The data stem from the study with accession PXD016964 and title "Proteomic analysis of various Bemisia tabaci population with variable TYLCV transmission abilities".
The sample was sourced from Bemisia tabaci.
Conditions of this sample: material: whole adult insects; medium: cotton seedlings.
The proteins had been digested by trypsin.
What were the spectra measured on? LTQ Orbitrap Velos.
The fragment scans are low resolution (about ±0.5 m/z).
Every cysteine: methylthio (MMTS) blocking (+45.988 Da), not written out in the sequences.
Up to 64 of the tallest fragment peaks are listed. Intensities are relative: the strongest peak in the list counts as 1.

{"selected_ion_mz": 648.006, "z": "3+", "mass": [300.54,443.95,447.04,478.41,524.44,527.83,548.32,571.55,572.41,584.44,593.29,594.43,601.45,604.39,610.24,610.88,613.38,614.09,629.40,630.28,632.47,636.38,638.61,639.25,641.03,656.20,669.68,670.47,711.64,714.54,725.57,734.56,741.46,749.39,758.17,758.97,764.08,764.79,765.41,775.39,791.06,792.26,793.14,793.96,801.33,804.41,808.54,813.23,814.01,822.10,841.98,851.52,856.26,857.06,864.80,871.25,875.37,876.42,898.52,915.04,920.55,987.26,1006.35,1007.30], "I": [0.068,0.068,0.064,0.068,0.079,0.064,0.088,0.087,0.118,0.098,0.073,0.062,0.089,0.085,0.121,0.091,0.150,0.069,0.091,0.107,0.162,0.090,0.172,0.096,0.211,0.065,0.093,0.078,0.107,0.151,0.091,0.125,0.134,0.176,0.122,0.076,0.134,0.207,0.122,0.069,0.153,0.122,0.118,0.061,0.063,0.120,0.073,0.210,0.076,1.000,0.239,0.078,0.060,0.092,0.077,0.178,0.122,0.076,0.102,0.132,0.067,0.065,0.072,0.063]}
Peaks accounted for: 775.39 is y7; 572.41 is y10++ +RPD; 714.54 is y12++ +FH; 764.79 is y13++ +T; 822.10 is y14++ +N; 915.04 is y15++ +W; 478.41 is b7++; 584.44 is b9++ +PD; 764.08 is b12++ +MVQ[+0.9840]; 841.98 is b14++ +VG; 898.52 is b15++ +L; 804.41 is b13-H2O++; 641.03 is y11++ or b10-H2O++
Candidate: LWNTFHRPDMVQ[+0.9840]VGLK, probability 95%
Mods: deamidation on Q12
Chemical formula: C89H136N24O23S
Calculated mass: 1940.9931 Da
Intensity explained: 35%
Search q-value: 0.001
Organism: Bemisia tabaci
Residues whose order the peaks leave open: F5-H6, P8-D9, M10-Q12, V13-G14